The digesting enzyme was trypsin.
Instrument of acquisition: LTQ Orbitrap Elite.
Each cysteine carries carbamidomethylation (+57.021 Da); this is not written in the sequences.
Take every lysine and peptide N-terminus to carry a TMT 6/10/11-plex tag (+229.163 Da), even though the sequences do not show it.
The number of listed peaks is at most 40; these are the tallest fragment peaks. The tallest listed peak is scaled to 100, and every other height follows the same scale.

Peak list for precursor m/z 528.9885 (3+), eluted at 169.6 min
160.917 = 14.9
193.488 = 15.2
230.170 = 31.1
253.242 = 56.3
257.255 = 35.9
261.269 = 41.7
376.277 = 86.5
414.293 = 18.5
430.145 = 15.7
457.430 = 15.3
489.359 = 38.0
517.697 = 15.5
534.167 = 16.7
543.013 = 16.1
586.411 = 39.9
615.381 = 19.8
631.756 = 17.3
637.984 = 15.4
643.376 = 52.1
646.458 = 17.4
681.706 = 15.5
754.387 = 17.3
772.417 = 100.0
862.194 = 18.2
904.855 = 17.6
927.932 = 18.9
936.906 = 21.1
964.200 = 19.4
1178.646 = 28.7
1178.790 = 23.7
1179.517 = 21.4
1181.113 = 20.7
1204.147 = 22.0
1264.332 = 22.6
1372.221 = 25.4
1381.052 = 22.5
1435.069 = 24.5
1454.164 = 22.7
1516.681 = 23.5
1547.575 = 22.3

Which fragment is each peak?
m/z 230.170: cleaved tag
m/z 376.277: y1
m/z 489.359: y2
m/z 586.411: y3
m/z 615.381: a3
m/z 643.376: b3
m/z 772.417: b4

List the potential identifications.
WNLELNPLK
Chance of being right: 98%

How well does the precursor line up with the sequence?
The calculated m/z is 528.9886, so the error is -0.3 ppm.

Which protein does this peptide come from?
C-1-tetrahydrofolate synthase, cytoplasmic (MGAL_10B025990, A0A8B6GBK5), residues 301 to 309.